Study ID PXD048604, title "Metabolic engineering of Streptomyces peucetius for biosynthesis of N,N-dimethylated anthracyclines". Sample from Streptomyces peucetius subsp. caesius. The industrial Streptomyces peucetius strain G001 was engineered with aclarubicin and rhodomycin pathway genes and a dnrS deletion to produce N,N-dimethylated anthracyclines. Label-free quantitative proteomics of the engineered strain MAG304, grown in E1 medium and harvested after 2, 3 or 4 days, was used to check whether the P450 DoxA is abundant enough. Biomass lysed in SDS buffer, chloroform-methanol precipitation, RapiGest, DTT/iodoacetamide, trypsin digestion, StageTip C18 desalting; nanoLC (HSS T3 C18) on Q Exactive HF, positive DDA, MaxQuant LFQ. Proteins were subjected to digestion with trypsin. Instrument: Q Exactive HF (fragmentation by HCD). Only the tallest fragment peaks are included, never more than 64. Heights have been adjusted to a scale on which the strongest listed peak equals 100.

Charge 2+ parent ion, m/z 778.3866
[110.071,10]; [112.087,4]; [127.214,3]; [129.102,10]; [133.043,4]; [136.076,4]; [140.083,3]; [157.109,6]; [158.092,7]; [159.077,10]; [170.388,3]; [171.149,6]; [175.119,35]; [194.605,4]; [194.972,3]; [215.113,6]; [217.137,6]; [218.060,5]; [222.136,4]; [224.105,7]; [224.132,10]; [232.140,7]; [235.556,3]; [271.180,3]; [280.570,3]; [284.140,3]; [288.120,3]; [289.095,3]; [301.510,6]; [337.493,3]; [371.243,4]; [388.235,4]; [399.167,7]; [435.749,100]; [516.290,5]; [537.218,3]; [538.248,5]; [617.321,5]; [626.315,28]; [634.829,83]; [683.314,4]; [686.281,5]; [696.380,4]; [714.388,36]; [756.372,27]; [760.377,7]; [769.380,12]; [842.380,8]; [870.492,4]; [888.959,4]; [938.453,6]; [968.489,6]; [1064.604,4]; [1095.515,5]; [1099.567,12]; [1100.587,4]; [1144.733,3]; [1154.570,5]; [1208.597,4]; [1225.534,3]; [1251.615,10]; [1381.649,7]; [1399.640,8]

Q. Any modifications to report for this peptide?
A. No.

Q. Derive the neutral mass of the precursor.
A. Mass (neutral) 1554.759 Da, computed as (m/z − 1.00728) × 2.

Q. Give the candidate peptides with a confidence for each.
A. TGEPWDRPTGAGVGR
Confidence in the match: 99%
Alternative assignments: none found

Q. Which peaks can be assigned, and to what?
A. imm(R-NH3) (112.087); y1-H2O (157.109); y1-NH3 (158.092); b2 (159.077); y1 (175.119); y2-NH3 (215.113); y2 (232.140); int PW (284.140); b3 (288.120); y4 (388.235); int PWD (399.167); y9++ (435.749); y6 (516.290); y12-NH3++ (626.315); y12++ (634.829); b6 (686.281); y8-H2O (696.380); y8 (714.388); p-H2O++ (769.380); b7 (842.380); y9 (870.492); y10-NH3 (968.489); y11-NH3 (1154.570); y12-NH3 (1251.615); b14 (1381.649)

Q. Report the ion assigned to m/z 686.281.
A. The signal at m/z 686.281 is annotated b6: the first 6 residues (TGEPWD), charge 1+.

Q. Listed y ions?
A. y1, y2, y4, y6, y8, y9 and y12.